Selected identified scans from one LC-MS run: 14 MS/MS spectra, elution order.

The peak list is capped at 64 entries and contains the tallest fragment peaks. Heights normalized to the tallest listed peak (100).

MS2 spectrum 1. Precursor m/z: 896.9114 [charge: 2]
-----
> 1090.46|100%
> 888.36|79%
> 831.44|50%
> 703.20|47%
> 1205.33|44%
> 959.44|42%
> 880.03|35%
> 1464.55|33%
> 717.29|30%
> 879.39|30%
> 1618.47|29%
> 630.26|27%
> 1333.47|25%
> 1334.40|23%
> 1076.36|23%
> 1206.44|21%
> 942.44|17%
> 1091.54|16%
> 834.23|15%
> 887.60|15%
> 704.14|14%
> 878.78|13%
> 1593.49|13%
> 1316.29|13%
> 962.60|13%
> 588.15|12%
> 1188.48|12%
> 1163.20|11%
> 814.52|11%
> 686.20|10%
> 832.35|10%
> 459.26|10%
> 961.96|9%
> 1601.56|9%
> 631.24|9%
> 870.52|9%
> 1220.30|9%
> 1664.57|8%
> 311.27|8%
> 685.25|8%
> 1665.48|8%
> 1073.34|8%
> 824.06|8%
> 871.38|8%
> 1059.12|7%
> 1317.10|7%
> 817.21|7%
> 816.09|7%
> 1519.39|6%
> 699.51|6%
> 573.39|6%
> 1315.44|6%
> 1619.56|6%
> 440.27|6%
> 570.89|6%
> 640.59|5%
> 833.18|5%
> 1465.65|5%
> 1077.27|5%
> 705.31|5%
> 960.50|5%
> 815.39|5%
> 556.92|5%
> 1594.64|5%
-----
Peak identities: y4 = 459.26 | y6 = 630.26 | y7 = 717.29 | y8 = 831.44 | y9 = 959.44 | y10 = 1090.46 | y11 = 1205.33 | y12 = 1333.47 | y13 = 1464.55 | y14 = 1593.49 | y15 = 1664.57 | b5 = 588.15 | b6 = 703.20 | b7 = 834.23 | b9 = 1076.36 | b11 = 1220.30 | b15 = 1618.47 | y9-NH3 = 942.44 | y10-NH3 = 1073.34 | y11-NH3 = 1188.48 | y12-H2O = 1315.44 | b6-H2O = 685.25 | b6-NH3 = 686.20 | b7-NH3 = 817.21 | b15-NH3 = 1601.56 | precursor-H2O²⁺ = 888.36 | y6+i = 631.24 | b6+i = 704.14 | y8+i = 832.35 | y9+i = 960.50 | b9+i = 1077.27 | y10+i = 1091.54 | y11+i = 1206.44 | y13+i = 1465.65 | y14+i = 1594.64 | b15+i = 1619.56 | y15+i = 1665.48
Best match: KAEMQDMQNSGNGQVR (prob. 99%)

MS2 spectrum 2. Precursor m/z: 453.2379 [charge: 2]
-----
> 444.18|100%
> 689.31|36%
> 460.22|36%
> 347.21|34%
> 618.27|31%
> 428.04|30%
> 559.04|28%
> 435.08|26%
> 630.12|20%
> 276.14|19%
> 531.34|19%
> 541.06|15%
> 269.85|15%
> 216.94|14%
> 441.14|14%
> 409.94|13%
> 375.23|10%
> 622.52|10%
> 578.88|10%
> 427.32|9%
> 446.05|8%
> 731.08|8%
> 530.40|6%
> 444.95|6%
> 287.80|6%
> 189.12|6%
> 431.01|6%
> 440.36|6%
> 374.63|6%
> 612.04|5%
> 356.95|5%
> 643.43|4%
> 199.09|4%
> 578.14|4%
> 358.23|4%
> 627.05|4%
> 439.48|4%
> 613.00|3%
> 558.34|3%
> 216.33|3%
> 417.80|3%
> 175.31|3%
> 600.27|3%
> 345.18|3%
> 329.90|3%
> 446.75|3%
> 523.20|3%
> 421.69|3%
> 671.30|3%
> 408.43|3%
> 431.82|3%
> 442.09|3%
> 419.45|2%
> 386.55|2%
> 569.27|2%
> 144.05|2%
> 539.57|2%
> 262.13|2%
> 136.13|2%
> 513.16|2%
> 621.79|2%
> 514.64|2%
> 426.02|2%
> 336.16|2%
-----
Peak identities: y2 = 276.14 | y3 = 347.21 | y4 = 460.22 | y5 = 531.34 | y6 = 618.27 | y7 = 689.31 | b2 = 216.94 | b4 = 375.23 | b5 = 446.05 | b6 = 559.04 | b7 = 630.12 | y5-H2O = 513.16 | y6-H2O = 600.27 | y7-H2O = 671.30 | b2-H2O = 199.09 | b3-H2O = 269.85 | b5-H2O = 428.04 | b6-H2O = 541.06 | a2 = 189.12 | precursor-H2O²⁺ = 444.18
Best match: DTASAIATR (prob. 99%)

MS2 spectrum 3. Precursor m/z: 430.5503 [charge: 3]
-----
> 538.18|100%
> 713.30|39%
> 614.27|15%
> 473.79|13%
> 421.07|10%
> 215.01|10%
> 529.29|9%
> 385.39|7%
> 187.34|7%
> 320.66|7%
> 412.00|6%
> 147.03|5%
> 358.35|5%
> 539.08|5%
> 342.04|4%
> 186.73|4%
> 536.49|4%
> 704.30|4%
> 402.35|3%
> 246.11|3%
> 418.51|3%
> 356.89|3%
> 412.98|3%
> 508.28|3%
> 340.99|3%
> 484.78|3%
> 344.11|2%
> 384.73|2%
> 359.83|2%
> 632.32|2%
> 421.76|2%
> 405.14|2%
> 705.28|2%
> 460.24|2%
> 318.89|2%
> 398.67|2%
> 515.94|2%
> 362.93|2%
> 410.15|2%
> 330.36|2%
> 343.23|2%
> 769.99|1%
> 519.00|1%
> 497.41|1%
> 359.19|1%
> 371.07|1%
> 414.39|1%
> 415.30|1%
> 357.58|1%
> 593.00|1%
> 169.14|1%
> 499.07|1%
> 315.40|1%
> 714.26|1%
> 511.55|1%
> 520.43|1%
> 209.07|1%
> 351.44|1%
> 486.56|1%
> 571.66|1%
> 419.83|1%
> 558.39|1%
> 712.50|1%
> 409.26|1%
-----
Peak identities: y1 = 147.03 | y9²⁺ = 473.79 | y10²⁺ = 538.18 | b2 = 215.01 | b3 = 344.11 | y7-NH3 = 713.30 | y10-H2O²⁺ = 529.29 | y7-NH3+i = 714.26
Best match: DVETDAALGDRK (prob. 90%)

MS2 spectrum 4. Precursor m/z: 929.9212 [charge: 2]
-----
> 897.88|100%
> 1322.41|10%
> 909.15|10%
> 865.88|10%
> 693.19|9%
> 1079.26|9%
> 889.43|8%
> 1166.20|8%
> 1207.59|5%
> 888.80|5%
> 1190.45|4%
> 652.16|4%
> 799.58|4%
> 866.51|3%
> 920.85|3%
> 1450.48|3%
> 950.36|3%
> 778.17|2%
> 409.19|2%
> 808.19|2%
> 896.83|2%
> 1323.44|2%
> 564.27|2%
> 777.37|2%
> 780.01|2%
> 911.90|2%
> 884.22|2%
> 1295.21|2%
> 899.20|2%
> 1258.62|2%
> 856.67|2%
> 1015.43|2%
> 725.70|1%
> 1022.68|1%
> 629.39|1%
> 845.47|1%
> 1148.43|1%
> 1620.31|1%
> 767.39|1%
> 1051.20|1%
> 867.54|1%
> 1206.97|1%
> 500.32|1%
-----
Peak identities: y4 = 564.27 | y5 = 693.19 | y6 = 808.19 | y7 = 909.15 | y9 = 1079.26 | y10 = 1207.59 | y11 = 1322.41 | y12 = 1450.48 | y13²⁺ = 799.58 | b3 = 409.19 | b5 = 652.16 | b8 = 950.36 | b10 = 1166.20 | b13²⁺ = 778.17 | y10-NH3 = 1190.45 | precursor-H2O²⁺ = 920.85 | y11+i = 1323.44
Best match: M[Oxidation]NFKDQGITDEM[Oxidation]LER (prob. 99%)

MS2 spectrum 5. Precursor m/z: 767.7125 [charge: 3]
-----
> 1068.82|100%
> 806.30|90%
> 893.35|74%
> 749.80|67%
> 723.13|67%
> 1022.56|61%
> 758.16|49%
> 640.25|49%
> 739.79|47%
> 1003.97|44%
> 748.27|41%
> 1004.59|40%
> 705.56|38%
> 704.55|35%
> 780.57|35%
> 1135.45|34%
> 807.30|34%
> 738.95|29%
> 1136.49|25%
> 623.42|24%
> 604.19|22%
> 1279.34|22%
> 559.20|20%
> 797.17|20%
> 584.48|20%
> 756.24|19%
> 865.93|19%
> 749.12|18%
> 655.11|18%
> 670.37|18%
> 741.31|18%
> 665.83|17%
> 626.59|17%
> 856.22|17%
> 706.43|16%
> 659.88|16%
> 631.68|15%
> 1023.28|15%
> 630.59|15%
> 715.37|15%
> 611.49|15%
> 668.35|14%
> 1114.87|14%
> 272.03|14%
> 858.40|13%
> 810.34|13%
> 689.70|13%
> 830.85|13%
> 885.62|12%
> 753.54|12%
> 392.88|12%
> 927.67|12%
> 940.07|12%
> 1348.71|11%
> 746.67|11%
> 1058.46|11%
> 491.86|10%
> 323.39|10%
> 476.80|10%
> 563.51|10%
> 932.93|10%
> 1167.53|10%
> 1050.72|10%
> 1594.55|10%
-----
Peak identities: y6 = 806.30 | y7 = 893.35 | y8 = 1022.56 | y9 = 1135.45 | y11 = 1348.71 | y12²⁺ = 723.13 | y13²⁺ = 780.57 | y14²⁺ = 830.85 | b7 = 741.31 | b12²⁺ = 640.25 | b14²⁺ = 748.27 | b15²⁺ = 797.17 | b18²⁺ = 1003.97 | b19²⁺ = 1068.82 | y11-H2O²⁺ = 665.83 | y6+i = 807.30 | y9+i = 1136.49
Best match: AKDITIVDPNVIESPEREEM[Oxidation] (prob. 99%)

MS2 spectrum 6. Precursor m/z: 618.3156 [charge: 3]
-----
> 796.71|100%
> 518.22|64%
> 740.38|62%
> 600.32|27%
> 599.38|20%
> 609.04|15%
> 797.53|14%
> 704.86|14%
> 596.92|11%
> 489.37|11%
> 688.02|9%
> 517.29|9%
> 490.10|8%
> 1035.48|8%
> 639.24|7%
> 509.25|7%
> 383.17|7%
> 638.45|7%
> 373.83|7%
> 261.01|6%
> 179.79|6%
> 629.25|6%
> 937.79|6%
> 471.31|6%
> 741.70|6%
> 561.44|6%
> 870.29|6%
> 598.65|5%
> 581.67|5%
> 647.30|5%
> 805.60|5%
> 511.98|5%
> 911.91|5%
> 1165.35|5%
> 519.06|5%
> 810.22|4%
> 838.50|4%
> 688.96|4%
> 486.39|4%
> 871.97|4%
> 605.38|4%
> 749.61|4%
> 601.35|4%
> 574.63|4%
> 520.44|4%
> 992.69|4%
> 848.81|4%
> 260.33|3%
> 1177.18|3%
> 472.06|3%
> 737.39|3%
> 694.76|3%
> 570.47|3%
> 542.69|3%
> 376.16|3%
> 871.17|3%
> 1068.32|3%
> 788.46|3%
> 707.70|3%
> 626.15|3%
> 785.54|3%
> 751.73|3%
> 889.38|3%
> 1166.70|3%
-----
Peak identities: y9 = 1068.32 | y10 = 1165.35 | y11²⁺ = 647.30 | y12²⁺ = 704.86 | y13²⁺ = 740.38 | y14²⁺ = 796.71 | y15²⁺ = 870.29 | b2 = 261.01 | b6 = 688.02 | b6+i = 688.96
Best match: LM[Oxidation]IADQPMSYGVDLKR (prob. 99%)

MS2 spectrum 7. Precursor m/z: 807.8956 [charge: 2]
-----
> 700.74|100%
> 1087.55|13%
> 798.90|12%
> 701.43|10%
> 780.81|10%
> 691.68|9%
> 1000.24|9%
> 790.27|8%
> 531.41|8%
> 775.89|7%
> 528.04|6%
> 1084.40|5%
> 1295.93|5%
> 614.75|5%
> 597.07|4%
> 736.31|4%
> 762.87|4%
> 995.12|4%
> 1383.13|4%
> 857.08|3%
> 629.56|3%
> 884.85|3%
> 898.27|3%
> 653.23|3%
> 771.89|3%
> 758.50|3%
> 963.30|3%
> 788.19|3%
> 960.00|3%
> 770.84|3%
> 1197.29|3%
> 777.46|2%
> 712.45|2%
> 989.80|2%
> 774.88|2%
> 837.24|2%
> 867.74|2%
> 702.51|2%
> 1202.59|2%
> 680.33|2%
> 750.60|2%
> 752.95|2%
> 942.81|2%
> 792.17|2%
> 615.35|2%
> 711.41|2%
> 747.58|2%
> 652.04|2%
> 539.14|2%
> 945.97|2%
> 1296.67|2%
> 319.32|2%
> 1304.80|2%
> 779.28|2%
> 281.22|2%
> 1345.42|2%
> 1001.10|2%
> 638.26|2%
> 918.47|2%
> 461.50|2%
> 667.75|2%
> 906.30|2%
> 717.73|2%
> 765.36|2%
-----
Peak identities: y5 = 531.41 | y9 = 1000.24 | y10 = 1087.55 | y11 = 1202.59 | y13²⁺ = 700.74 | y14²⁺ = 758.50 | b5 = 528.04 | b6 = 615.35 | b9 = 898.27 | b10 = 1084.40 | b11 = 1197.29 | y13-H2O²⁺ = 691.68 | b6-H2O = 597.07 | precursor-H2O²⁺ = 798.90 | y9+i = 1001.10
Best match: VDPTDSPDAWIVSGR (prob. 99%)

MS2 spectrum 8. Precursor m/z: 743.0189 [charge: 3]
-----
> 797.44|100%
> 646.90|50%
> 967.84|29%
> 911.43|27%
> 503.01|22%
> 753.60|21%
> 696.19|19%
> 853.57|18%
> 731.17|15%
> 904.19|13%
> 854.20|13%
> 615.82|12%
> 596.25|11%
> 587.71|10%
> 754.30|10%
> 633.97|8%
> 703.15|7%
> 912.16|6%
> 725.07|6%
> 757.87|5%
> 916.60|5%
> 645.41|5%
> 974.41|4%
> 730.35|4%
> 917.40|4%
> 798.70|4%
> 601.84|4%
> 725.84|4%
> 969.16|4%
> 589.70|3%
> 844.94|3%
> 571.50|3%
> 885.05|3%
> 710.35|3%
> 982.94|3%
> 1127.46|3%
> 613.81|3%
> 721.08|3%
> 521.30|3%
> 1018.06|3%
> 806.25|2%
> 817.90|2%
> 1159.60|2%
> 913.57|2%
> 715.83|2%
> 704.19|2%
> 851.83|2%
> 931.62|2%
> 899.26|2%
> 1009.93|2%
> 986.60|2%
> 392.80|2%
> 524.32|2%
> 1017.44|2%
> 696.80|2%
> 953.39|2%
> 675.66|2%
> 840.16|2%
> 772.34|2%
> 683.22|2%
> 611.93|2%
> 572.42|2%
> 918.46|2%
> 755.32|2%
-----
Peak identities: y10²⁺ = 596.25 | y11²⁺ = 646.90 | y12²⁺ = 696.19 | y13²⁺ = 754.30 | y14²⁺ = 797.44 | y15²⁺ = 854.20 | y16²⁺ = 911.43 | y17²⁺ = 967.84 | b4 = 521.30 | b11-H2O²⁺ = 615.82 | y10-H2O²⁺ or y10-NH3²⁺ = 587.71
Best match: EYLDLSDVTPDELAEKM[Oxidation]SR (prob. 90%)

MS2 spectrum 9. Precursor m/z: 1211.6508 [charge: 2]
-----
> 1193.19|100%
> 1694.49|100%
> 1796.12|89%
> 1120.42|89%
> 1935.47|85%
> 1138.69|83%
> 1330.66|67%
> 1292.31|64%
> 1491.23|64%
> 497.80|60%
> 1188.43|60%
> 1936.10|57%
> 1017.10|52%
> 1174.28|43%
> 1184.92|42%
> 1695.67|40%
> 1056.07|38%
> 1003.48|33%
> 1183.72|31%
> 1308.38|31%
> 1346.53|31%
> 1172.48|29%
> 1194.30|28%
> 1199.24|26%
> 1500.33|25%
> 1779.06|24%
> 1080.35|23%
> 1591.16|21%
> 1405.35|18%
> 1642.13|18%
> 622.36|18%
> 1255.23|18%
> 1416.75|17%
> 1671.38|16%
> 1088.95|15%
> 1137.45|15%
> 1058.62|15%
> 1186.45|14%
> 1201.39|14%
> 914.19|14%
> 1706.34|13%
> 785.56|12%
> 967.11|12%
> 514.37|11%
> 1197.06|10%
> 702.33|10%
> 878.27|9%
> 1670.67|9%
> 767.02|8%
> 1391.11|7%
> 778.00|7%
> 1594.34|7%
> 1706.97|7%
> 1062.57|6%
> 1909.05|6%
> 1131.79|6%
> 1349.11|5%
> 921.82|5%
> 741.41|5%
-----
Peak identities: y13 = 1346.53 | y17 = 1694.49 | y19 = 1909.05 | b5 = 514.37 | b8 = 785.56 | b15 = 1405.35 | b18 = 1706.97 | y12-NH3 = 1201.39 | b8-H2O = 767.02 | b9-H2O = 914.19 | b11-H2O = 1058.62 | b12-H2O = 1186.45 | y17+i = 1695.67
Best match: ALVTELTGFGSQSGGSTLTQQLVK (prob. 90%)

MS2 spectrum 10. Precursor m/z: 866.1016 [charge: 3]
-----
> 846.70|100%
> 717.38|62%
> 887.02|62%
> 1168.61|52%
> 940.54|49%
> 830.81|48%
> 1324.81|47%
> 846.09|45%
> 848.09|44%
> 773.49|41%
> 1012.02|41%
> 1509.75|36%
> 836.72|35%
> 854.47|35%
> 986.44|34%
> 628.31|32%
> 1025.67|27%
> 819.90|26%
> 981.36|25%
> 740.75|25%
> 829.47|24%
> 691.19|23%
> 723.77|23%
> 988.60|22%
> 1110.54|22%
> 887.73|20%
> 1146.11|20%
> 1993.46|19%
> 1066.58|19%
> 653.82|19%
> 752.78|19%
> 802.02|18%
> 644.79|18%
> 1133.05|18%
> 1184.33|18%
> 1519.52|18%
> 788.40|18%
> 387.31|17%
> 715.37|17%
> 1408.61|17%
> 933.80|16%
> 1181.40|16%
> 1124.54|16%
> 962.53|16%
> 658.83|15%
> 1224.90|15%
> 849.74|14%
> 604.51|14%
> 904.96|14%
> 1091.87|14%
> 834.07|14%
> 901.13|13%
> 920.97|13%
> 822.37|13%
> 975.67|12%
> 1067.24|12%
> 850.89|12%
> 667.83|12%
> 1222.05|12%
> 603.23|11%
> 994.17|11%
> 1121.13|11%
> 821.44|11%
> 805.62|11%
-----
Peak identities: y5 = 603.23 | y6 = 717.38 | y7 = 788.40 | y8 = 887.73 | y9 = 986.44 | b9 = 1067.24 | b12 = 1324.81 | b13²⁺ = 691.19 | b14 = 1509.75 | b17²⁺ = 904.96 | b18²⁺ = 940.54 | b22²⁺ = 1168.61 | b12-H2O²⁺ = 653.82 | b16-H2O²⁺ = 846.70 | b19-H2O²⁺ = 988.60
Best match: TEYC[Carbamidomethyl]GLLTEASVGQTVVANGWVNK (prob. 90%)

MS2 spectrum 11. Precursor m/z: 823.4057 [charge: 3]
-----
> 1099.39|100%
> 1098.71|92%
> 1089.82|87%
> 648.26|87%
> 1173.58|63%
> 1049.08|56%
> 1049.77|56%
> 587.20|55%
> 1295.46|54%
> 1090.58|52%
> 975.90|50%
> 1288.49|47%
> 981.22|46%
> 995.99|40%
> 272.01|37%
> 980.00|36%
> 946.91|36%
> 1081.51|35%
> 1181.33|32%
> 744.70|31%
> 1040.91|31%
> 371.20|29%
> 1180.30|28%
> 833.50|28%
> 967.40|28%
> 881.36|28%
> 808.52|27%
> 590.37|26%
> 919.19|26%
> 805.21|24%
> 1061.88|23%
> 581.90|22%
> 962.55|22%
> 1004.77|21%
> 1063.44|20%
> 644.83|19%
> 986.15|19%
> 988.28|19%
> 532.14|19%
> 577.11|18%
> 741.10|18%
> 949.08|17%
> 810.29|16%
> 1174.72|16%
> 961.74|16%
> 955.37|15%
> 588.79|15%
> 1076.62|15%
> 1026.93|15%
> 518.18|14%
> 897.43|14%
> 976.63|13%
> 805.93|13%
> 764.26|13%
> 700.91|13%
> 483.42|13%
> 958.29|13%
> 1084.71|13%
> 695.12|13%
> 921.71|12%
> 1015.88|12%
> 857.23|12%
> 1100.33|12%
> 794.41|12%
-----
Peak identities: y2 = 272.01 | y3 = 371.20 | y4 = 518.18 | y7 = 833.50 | y8 = 962.55 | y10 = 1173.58 | y10²⁺ = 587.20 | y11 = 1288.49 | y11²⁺ = 644.83 | y13²⁺ = 744.70 | b8 = 881.36 | b10 = 1081.51 | b11 = 1180.30 | b12 = 1295.46 | b12²⁺ = 648.26 | b17²⁺ = 919.19 | b18²⁺ = 975.90 | b19²⁺ = 1049.77 | b20²⁺ = 1099.39 | b10-H2O = 1063.44 | b11-H2O²⁺ = 581.90 | y14²⁺ or y21³⁺ = 794.41 | y19²⁺ or y9 = 1076.62 | y10+i = 1174.72
Best match: SNDRGFGFVTVDPNESDLFVPR (prob. 99%)

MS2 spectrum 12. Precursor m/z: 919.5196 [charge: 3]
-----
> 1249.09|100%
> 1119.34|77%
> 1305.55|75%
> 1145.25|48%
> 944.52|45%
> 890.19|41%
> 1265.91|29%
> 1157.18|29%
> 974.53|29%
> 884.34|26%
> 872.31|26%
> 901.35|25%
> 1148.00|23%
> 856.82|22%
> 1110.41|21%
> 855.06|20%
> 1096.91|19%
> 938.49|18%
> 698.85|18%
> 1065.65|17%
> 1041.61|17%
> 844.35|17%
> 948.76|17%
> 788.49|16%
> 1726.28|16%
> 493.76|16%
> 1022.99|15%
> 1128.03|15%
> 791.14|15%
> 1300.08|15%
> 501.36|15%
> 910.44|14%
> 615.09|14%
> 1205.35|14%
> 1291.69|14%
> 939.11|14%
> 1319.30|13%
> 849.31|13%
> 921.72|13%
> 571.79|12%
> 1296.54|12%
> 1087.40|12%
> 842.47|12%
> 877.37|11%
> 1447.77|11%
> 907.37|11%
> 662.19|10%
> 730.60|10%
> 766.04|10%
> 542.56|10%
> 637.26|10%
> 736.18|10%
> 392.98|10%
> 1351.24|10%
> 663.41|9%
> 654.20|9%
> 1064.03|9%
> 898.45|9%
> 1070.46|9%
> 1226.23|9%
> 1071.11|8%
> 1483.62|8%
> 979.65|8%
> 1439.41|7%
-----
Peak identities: y4 = 501.36 | y6 = 730.60 | y8 = 944.52 | y15²⁺ = 766.04 | y22²⁺ = 1145.25 | y25²⁺ = 1265.91 | b10 = 1041.61 | b14²⁺ = 698.85 | b15 = 1483.62 | b19²⁺ = 907.37 | b25²⁺ = 1249.09 | b26²⁺ = 1305.55 | b20-H2O²⁺ = 948.76 | b23-H2O²⁺ = 1119.34
Best match: IIGALFANLQQGGISQGGSTITQQLIK (prob. 90%)

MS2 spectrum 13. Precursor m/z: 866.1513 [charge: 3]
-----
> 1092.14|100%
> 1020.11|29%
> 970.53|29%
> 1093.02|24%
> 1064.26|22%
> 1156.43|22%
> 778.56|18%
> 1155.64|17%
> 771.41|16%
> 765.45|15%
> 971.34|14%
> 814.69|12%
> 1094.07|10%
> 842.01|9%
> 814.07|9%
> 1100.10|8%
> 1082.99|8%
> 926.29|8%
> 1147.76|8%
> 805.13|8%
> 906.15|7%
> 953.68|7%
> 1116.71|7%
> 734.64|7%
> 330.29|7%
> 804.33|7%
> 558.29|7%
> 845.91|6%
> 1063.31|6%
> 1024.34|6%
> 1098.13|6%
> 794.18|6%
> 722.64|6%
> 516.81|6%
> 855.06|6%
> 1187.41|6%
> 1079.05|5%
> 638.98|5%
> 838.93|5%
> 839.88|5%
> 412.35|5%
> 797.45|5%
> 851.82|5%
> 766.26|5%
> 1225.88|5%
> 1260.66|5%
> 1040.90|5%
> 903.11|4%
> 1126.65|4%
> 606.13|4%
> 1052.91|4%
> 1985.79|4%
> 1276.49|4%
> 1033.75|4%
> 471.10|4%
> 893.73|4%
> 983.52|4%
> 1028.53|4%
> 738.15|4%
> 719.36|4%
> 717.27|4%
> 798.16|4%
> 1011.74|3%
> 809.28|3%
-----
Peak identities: y9 = 1028.53 | y14²⁺ = 778.56 | y15²⁺ = 814.07 | y21²⁺ = 1092.14 | y22²⁺ = 1156.43 | y22³⁺ = 771.41 | y23³⁺ = 804.33 | b5 = 471.10 | b22²⁺ = 1098.13 | b24²⁺ = 1225.88 | y15-H2O²⁺ = 805.13 | y21-H2O²⁺ = 1082.99 | y22-H2O³⁺ or y22-NH3³⁺ = 765.45 | b10 or y18²⁺ = 970.53 | y19²⁺ or b20²⁺ = 1020.11
Best match: ADVQGSVEALAASLQKIEVEGVRVK (prob. 90%)

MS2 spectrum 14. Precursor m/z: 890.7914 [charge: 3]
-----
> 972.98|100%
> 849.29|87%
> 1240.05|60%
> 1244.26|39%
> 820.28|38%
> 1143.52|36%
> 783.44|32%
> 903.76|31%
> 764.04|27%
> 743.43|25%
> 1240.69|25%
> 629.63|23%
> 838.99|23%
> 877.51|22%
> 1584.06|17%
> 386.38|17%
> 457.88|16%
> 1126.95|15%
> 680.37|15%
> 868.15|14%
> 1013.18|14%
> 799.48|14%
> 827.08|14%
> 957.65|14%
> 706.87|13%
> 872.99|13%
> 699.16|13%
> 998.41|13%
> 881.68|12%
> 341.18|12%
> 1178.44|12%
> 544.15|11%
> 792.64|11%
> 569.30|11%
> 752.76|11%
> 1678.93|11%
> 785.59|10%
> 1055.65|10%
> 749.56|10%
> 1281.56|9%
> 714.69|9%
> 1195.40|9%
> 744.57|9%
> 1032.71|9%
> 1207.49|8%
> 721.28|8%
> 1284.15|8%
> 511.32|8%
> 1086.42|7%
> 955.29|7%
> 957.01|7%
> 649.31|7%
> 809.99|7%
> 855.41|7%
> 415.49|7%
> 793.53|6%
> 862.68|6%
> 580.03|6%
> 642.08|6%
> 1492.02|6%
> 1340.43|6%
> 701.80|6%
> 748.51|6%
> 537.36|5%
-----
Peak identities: y9 = 1086.42 | y10 = 1143.52 | y11 = 1244.26 | b12 = 1240.69 | b16²⁺ = 849.29 | y8-H2O = 955.29 | y12-H2O²⁺ = 706.87
Best match: VTENDVAEVVALWTGIPVNQMEQK (prob. 90%)

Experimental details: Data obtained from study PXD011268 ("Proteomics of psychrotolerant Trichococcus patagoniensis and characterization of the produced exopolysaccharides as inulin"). Sample source (organism): Trichococcus patagoniensis. Recorded for this sample: strain: DSM 18806T; material: cells; treatment: growth at 30 °C; extract: French press lysate, in-gel tryptic digest; fraction: gel slice a. Protein cleavage by trypsin. MS instrument: LTQ Orbitrap | fragmentation: CID. Fragment masses are of low resolution, good to about 0.5 m/z.